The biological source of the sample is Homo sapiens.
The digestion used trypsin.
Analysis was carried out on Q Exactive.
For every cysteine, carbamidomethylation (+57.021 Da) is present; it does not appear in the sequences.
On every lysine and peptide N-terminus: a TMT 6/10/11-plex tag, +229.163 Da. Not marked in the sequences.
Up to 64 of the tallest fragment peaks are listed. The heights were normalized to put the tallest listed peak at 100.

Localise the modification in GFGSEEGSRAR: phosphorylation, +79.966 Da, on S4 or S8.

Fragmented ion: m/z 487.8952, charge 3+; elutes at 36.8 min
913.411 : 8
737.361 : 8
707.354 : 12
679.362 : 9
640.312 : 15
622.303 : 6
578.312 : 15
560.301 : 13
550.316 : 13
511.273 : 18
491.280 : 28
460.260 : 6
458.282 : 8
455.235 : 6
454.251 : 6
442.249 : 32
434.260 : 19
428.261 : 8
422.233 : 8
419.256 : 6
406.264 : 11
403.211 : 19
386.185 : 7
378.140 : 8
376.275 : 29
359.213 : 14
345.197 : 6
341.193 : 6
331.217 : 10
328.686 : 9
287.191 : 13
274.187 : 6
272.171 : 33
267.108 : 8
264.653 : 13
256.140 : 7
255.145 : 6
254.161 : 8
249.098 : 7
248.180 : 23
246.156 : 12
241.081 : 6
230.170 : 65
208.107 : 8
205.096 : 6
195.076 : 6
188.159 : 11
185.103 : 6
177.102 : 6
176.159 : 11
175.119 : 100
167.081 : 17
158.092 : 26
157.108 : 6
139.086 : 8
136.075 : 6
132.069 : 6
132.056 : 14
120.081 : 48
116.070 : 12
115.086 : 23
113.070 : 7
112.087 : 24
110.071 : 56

The residue carrying it is S8: GFGSEEGS[Phospho]RAR. A fit to b4 at 578.312 and b5 at 707.354 is obtained with S8 and not with S4.

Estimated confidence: 99%
Labelled peaks: 175.119 = y1, 230.170 = cleaved tag, 120.081 = immonium F, 491.280 = b3, 158.092 = y1-17, 112.087 = immonium R-17, 434.260 = b2, 578.312 = b4, 264.653 = y5-98(2+), 287.191 = b1, 550.316 = a4, 560.301 = b4-18, 246.156 = y2, 707.354 = b5, 406.264 = a2, 679.362 = a5, 455.235 = prec-98(3+), 157.108 = y1-18